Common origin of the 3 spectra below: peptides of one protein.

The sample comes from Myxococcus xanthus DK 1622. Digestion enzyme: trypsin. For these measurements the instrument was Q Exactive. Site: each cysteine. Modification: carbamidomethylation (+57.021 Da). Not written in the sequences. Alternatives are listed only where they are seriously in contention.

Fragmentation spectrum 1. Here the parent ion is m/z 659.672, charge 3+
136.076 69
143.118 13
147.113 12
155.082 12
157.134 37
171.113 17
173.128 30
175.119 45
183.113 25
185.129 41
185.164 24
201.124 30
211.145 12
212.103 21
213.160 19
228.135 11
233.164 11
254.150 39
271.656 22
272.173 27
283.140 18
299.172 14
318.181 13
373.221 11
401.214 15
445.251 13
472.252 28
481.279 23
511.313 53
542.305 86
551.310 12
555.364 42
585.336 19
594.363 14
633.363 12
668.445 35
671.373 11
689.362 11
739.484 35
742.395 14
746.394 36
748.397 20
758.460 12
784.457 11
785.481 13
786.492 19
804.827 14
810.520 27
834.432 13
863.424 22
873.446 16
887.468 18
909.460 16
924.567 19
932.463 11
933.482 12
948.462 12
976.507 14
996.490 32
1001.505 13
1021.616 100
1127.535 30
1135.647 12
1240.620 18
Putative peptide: LSAAAVSHLMSYGFPGNVR
Reliability: 99%
Runners-up: none in contention
Peaks accounted for: 136.076: immonium Y; 173.128: a2; 175.119: y1; 183.113: b2-H2O; 201.124: b2; 254.150: b3-H2O; 271.656: y5²⁺; 445.251: y4; 542.305: y5; 746.394: y7; 909.460: y8; 932.463: y18²⁺; 996.490: y9; 1127.535: y10; 1240.620: y11

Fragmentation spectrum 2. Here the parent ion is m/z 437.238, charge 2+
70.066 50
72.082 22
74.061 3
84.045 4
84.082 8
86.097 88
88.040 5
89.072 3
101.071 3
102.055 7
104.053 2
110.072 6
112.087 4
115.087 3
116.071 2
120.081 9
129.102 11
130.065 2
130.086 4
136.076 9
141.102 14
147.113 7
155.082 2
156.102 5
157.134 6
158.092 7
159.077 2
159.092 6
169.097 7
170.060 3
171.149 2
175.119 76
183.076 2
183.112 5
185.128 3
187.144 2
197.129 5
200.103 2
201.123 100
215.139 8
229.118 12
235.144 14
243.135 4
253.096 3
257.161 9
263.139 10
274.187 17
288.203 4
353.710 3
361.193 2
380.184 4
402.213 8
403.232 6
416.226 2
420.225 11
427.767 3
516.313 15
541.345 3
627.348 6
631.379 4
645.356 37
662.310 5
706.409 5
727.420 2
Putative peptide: DIELEVR
Reliability: 99%
Runners-up: none in contention
Peaks accounted for: 72.082: immonium V; 84.045: immonium E-H2O; 86.097: immonium L/I; 88.040: a1; 102.055: immonium E; 112.087: immonium R-NH3; 158.092: y1-NH3; 175.119: y1; 201.123: a2; 215.139: int IE-CO; 229.118: b2; 243.135: int IE; 257.161: y2-NH3; 274.187: y2; 403.232: y3; 516.313: y4; 627.348: y5-H2O; 645.356: y5

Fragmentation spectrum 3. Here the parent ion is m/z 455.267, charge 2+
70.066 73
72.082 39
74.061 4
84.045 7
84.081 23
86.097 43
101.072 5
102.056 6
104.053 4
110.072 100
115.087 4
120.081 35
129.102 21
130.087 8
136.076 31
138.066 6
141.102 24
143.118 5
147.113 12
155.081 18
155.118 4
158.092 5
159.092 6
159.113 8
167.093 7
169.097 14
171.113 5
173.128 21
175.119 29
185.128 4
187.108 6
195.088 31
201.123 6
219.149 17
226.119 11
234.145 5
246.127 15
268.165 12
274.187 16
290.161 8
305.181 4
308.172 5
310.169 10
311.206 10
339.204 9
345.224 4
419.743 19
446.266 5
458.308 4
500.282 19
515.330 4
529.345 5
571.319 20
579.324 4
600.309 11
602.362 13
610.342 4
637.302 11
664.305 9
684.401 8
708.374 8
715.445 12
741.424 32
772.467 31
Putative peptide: HGLSALVGR
Reliability: 99%
Runners-up: none in contention
Peaks accounted for: 72.082: immonium V; 86.097: immonium L/I; 110.072: immonium H; 158.092: y1-NH3; 167.093: a2; 175.119: y1; 195.088: b2; 308.172: b3; 446.266: precursor-H2O²⁺; 515.330: y5; 579.324: b6; 602.362: y6; 715.445: y7; 772.467: y8

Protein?
Sigma-54 dependent DNA-binding response regulator Nla19 (nla19, Q1DDD5).

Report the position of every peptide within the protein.
HGLSALVGR (146-154), DIELEVR (294-300), LSAAAVSHLMSYGFPGNVR (350-368).

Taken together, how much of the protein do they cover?
35 of its 482 residues (7%).